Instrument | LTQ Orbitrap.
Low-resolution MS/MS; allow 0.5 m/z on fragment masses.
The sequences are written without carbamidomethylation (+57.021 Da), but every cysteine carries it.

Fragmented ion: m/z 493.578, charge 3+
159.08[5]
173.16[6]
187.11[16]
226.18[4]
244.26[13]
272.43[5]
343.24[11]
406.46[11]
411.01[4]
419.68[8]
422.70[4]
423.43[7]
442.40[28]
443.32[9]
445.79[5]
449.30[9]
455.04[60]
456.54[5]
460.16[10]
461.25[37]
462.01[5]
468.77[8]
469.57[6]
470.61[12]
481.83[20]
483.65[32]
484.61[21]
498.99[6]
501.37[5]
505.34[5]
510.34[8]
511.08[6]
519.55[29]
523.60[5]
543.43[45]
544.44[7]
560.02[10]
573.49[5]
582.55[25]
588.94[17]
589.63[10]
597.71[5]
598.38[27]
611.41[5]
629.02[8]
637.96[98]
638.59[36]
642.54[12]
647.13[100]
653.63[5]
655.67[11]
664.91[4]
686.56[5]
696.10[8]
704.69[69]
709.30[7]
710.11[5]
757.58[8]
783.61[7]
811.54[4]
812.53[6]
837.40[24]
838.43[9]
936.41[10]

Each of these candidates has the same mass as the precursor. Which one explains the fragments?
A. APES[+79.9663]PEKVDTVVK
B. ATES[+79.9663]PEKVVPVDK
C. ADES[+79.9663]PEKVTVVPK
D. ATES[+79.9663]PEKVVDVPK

(C)
The b and y ions that match come to 4 for A, 9 for B, 16 for C and 10 for D.

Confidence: firm
Ions assigned:
b(2)+: 187.11
y(2)+: 244.26
y(5)++: 272.43
y(3)+: 343.24
y(4)+: 442.40
y(4)+ isotope: 443.32
prec-H3PO4+++: 461.25
b(8)++: 468.77
y(9)++: 498.99
b(9)-H2O++: 510.34
b(9)++: 519.55
y(5)+: 543.43
y(5)+ isotope: 544.44
b(10)-H2O++: 560.02
y(10)++: 582.55
b(6)-H3PO4+: 611.41
y(11)-H2O++: 637.96
y(6)+: 642.54
y(11)++: 647.13
y(12)-H3PO4++: 655.67
y(12)++: 704.69
b(6)+: 709.30
b(7)+: 837.40
b(8)+: 936.41